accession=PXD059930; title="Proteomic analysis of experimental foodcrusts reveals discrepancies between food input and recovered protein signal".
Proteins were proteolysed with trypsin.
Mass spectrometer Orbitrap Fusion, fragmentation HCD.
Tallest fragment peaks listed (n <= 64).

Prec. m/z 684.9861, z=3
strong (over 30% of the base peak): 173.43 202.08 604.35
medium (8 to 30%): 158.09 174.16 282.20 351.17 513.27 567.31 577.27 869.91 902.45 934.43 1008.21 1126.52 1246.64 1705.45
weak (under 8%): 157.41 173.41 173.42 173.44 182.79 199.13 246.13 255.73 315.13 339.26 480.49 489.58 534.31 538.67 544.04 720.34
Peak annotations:
- y3 +M[Oxidation]GK, 351.17
- y5 +PE, 577.27
- y9, 1126.52
- y12^2+ +EAL, 720.34
- y15^2+ +DAI, 869.91
- y16^2+ +E, 934.43
- b3 +NAE, 315.13
- y5-CH4SO, 513.27
- y11-CH4SO, 1246.64
- a2, 158.09
Interpretation: NAEDAIEALKEYEPEM[Oxidation]GK
Match confidence: high, 90%
Calculated monoisotopic mass: 2051.9358 Da; Precursor mass error: +0.3 ppm; Bonds covered: 6 of 17; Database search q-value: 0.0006; Observed mass: 2051.936 Da